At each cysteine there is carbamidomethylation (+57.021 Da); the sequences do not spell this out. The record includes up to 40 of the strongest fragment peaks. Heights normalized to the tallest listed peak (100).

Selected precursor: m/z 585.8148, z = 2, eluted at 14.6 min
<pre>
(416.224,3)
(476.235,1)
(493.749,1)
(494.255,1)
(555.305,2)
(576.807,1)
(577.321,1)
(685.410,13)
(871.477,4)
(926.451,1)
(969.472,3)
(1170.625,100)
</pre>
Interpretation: LADADIRPSGR
Posterior probability: 0.90
Modified residues: none
Calculated monoisotopic mass: 1169.6153 Da
Backbone bonds with an ion: 4 of 10
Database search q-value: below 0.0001
Observed mass: 1169.615 Da
Order not fixed by the main ion series: L1-A2, A4-D5, I6-R7, P8-R11
Fragment assignments:
416.22: y4+
685.41: y6+
871.48: y8+
493.75: y9++
555.31: y5-NH3+
969.47: y9-NH3+
576.81: p-H2O++
1170.63: p+
494.26: y9++ isotope

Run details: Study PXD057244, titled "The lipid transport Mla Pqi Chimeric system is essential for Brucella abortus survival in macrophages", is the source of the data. The sample is from Brucella abortus. Enzymatic digestion was performed using trypsin. Instrument | timsTOF Pro.